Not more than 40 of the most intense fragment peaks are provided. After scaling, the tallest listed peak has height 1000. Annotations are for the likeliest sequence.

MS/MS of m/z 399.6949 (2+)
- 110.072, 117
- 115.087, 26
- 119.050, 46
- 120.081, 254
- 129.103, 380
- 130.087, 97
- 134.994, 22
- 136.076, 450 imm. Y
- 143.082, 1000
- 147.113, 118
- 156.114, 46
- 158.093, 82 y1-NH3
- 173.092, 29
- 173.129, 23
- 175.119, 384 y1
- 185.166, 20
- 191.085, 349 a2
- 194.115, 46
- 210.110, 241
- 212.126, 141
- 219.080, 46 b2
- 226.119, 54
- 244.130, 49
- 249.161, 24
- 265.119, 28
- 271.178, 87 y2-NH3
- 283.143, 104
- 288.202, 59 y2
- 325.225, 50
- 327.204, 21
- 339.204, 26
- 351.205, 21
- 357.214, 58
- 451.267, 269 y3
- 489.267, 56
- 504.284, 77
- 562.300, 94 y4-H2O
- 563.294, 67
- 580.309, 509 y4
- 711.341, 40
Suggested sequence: SMEYLR
Conf.: 0.99
Next best: nothing close
PTMs: none
Theoretical neutral mass: 797.3742 Da
Share of listed intensity explained: 42%
Backbone bonds with an ion: 4 of 5
From protein: DNA-directed RNA polymerase II subunit RPB2 (POLR2B, P30876)
Residues: 763-768
Precursor neutral mass: 797.375 Da

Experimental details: The sample analysed here came from Homo sapiens. Proteins were cut into peptides with trypsin. Precursor fragmentation: HCD.